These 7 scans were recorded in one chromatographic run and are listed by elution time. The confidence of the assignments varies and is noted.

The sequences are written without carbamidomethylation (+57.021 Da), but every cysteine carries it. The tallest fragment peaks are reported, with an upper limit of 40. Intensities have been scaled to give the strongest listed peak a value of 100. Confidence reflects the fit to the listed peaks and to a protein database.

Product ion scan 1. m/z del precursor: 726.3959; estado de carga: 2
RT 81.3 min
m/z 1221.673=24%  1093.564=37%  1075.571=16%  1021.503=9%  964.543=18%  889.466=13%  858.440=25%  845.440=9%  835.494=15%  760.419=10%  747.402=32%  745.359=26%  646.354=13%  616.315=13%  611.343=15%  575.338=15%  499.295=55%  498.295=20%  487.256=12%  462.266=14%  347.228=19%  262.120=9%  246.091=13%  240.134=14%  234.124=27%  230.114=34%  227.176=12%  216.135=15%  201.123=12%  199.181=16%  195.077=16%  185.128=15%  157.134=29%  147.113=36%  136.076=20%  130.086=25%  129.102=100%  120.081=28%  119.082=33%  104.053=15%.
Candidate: TQKEEFLLDSLK via the M+1 peak - 99%
Chemical formula: C65H107N15O22
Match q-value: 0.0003
Observed mass: 1450.777 Da (M+1 peak)
Peaks accounted for: immonium F 120.081 | y(1)-H2O 129.102 | y(1)-NH3 130.086 | y(1) 147.113 | b(2) 230.114 | y(3) 347.228 | b(4) 487.256 | y(5) 575.338 | y(10)^2+ 611.343 | b(6)-H2O 745.359 | y(7) 835.494 | b(7)-H2O 858.440 | y(8) 964.543 | y(9)-H2O 1075.571 | y(9) 1093.564 | y(10) 1221.673

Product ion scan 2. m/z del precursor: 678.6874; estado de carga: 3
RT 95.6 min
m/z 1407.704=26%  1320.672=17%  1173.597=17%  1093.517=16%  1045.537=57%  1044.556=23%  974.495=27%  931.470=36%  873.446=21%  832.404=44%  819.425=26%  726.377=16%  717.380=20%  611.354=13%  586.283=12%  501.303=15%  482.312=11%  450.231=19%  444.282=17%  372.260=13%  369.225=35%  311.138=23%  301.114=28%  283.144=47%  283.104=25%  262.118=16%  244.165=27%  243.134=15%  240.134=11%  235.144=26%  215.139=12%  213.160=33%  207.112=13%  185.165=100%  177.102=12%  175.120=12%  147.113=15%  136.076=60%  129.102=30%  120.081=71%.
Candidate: VLEGNISFELVDTDEKPK via the M+1 peak - 99%
Chemical formula: C90H145N21O32
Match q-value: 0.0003
Observed mass: 2033.040 Da (M+1 peak)
Peaks accounted for: immonium F 120.081 | y(1)-H2O 129.102 | y(1) 147.113 | a(2) 185.165 | b(2) 213.160 | internal LE-CO 215.139 | internal LE 243.134 | y(2) 244.165 | internal EGN-H2O 283.104 | internal EGN 301.114 | y(3) 372.260 | y(4) 501.303 | y(6) 717.380 | y(7) 832.404 | y(8) 931.470 | y(9) 1044.556 | y(10) 1173.597 | y(11) 1320.672 | y(12) 1407.704

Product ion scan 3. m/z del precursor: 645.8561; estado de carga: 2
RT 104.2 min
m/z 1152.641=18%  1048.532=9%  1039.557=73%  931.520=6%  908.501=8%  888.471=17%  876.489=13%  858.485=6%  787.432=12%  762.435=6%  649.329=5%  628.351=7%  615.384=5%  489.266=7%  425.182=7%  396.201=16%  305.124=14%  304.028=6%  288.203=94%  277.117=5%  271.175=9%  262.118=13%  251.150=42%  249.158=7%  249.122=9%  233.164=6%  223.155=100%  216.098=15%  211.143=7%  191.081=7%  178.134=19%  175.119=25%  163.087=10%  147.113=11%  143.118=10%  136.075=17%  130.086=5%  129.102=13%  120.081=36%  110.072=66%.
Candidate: HIYNFLVDLR via the M+1 peak - 99%
Chemical formula: C61H92N16O15
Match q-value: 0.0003
Observed mass: 1289.698 Da (M+1 peak)
Peaks accounted for: immonium H 110.072 | immonium F 120.081 | immonium Y 136.075 | y(1) 175.119 | a(2) 223.155 | b(2) 251.150 | internal NF 262.118 | y(2)-NH3 271.175 | y(2) 288.203 | b(3)-H2O 396.201 | internal YNF 425.182 | y(5) 615.384 | y(7)-H2O 858.485 | y(7) 876.489 | y(8) 1039.557 | y(9) 1152.641

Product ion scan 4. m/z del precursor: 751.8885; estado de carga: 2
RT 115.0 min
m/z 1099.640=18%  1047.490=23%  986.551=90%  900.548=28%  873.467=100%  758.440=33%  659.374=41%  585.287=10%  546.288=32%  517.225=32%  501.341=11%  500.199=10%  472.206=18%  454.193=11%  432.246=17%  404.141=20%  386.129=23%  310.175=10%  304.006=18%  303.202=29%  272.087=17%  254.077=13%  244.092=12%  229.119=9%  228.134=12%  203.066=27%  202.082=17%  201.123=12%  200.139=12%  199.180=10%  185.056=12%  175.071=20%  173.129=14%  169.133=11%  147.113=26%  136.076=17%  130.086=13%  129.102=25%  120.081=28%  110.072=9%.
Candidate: N(+0.98)SSNLLDVLNEGVK - 95%
Chemical formula: C63H107N17O25
Mass error: +0.0 ppm
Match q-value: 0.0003
Observed mass: 1501.762 Da
Peaks accounted for: y(1)-H2O 129.102 | y(1)-NH3 130.086 | y(1) 147.113 | a(2) 175.071 | b(2)-H2O 185.056 | internal NL-CO 200.139 | internal LD-CO 201.123 | internal SN 202.082 | b(2) 203.066 | internal NL 228.134 | internal LD 229.119 | internal NE 244.092 | b(3)-H2O 272.087 | y(3) 303.202 | b(4)-H2O 386.129 | b(4) 404.141 | y(4) 432.246 | b(5)-NH3 500.199 | b(5) 517.225 | y(5) 546.288 | y(6) 659.374 | y(7) 758.440 | y(8) 873.467 | y(9) 986.551 | y(10) 1099.640

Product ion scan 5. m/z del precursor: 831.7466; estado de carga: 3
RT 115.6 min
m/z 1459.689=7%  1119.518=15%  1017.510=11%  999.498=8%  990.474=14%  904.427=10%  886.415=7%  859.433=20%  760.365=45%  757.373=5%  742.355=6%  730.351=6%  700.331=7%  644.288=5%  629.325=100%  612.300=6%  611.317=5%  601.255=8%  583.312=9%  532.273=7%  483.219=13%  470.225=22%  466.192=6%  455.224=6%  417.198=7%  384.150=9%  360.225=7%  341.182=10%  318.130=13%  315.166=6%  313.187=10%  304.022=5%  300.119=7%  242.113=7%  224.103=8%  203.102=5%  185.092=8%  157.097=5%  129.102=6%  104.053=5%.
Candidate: TTDVTGSIELP(+15.99)SGVEMVMPGDNVK via the M+1 peak - 80%; or TTDVTGSIELPSGVEM(+15.99)VMPGDNVK via the M+1 peak - 5%
The site of the modification is ambiguous.
Observed mass: 2492.218 Da (M+1 peak)
Peaks accounted for (best match): immonium M 104.053 | y(1)-H2O 129.102 | internal GV 157.097 | b(2)-H2O 185.092 | b(2) 203.102 | b(3)-H2O 300.119 | y(6)^2+ 315.166 | b(3) 318.130 | y(3) 360.225 | internal PGDN 384.150 | b(4) 417.198 | internal PGDNV 483.219 | y(5) 532.273 | y(6)-H2O 611.317 | y(6)-NH3 612.300 | y(6) 629.325 | b(7)-H2O 644.288 | y(7)-H2O 742.355 | b(8)-H2O 757.373 | y(7) 760.365 | y(8) 859.433 | b(9)-H2O 886.415 | b(9) 904.427 | y(9) 990.474 | b(10)-H2O 999.498 | b(10) 1017.510 | y(10) 1119.518

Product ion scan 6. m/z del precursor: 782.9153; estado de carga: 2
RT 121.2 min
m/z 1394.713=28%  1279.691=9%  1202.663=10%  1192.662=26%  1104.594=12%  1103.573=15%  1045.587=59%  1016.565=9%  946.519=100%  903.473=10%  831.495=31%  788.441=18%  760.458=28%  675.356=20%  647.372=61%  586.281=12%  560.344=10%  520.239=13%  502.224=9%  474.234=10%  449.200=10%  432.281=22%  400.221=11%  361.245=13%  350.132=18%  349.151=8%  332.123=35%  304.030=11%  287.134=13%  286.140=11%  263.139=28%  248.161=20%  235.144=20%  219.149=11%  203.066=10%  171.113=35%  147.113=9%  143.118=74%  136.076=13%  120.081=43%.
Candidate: AVN(+0.98)SFVDAISQALTK - 99%
Chemical formula: C69H113N17O24
Mass error: +1.0 ppm
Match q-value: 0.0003
Observed mass: 1563.816 Da
Peaks accounted for: immonium F 120.081 | a(2) 143.118 | y(1) 147.113 | b(2) 171.113 | internal N(+0.98)S 203.066 | y(2) 248.161 | b(3) 286.140 | internal SQA 287.134 | internal N(+0.98)SF-H2O 332.123 | internal N(+0.98)SF 350.132 | y(3) 361.245 | internal AISQ 400.221 | y(4) 432.281 | internal VN(+0.98)SF 449.200 | b(5)-H2O 502.224 | b(5) 520.239 | y(5) 560.344 | y(6) 647.372 | y(7) 760.458 | y(8) 831.495 | y(9) 946.519 | y(10) 1045.587 | y(11) 1192.662 | y(12) 1279.691 | y(13) 1394.713

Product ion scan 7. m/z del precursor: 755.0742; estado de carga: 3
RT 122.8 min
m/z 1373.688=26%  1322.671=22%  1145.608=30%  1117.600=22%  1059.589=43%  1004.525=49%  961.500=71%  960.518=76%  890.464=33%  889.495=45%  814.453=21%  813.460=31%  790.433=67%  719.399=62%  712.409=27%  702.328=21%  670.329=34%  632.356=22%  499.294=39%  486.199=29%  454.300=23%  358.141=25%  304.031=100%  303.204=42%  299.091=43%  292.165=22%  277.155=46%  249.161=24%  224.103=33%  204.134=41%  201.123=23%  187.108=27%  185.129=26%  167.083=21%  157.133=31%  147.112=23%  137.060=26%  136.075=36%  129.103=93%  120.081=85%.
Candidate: YKPMEQIAIALDVASSELVGK via the M+1 peak - 99%
Chemical formula: C101H168N24O32S
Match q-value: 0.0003
Observed mass: 2262.201 Da (M+1 peak)
Peaks accounted for: y(1)-H2O 129.103 | immonium Y 136.075 | y(1) 147.112 | y(2)-NH3 187.108 | y(2) 204.134 | b(2) 292.165 | y(3) 303.204 | internal PME 358.141 | internal PMEQ 486.199 | y(6) 632.356 | y(7) 719.399 | y(8) 790.433 | y(9) 889.495 | b(8) 961.500 | y(10) 1004.525 | y(11) 1117.600 | b(10) 1145.608 | b(12) 1373.688

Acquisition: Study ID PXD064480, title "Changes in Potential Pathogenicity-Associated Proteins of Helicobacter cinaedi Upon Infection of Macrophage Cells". organism=Helicobacter cinaedi CCUG 18818 = ATCC BAA-847. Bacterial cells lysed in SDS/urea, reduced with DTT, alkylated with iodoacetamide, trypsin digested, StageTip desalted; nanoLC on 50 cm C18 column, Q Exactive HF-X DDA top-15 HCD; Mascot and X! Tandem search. Recorded for this sample: strain: ATCC BAA-847. enzyme=trypsin.